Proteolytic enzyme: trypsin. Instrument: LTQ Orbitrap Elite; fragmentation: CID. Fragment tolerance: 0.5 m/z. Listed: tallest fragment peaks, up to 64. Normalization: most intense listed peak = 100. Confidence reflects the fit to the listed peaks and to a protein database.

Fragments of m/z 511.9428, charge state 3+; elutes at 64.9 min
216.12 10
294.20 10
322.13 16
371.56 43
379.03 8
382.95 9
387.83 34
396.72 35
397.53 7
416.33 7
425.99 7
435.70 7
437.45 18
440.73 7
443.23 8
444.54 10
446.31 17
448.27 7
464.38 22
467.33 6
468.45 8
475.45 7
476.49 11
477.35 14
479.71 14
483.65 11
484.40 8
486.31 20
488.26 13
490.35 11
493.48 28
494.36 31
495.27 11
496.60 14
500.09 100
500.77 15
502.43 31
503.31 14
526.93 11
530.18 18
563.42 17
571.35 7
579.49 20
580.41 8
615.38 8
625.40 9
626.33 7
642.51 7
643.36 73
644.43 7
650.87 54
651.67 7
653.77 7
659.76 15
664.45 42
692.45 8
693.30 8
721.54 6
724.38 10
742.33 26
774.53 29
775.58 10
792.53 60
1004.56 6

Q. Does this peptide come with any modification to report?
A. No, none to report.

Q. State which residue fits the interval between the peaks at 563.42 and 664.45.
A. Peak-to-peak difference 101.03; matches threonine (T), residue mass 101.05.

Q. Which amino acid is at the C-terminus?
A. The residue is lysine (K).

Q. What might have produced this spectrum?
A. SQAQDLVQTVAVFK - 0.90

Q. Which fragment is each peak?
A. 643.36: b6; 792.53: y7; 650.87: y12-H2O^2+; 371.56: b7^2+; 664.45: y6; 396.72: y7^2+; 387.83: y7-H2O^2+; 774.53: y7-H2O; 742.33: b7; 464.38: y4; 486.31: b9^2+; 437.45: y8-H2O^2+; 530.18: b5; 563.42: y5; 446.31: y8^2+ or y4-H2O; 477.35: b9-H2O^2+; 526.93: b10-H2O^2+; 294.20: y2; 724.38: b7-H2O or y13^2+; 216.12: b2; 775.58: y7-H2O 13C; 625.40: b6-H2O; 615.38: a6 or y11-H2O^2+; 571.35: b11^2+; 435.70: b8^2+; 644.43: b6 13C; 1004.56: y9

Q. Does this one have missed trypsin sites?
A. Count: 0.

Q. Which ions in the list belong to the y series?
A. y2, y4, y5, y6, y7 and y9.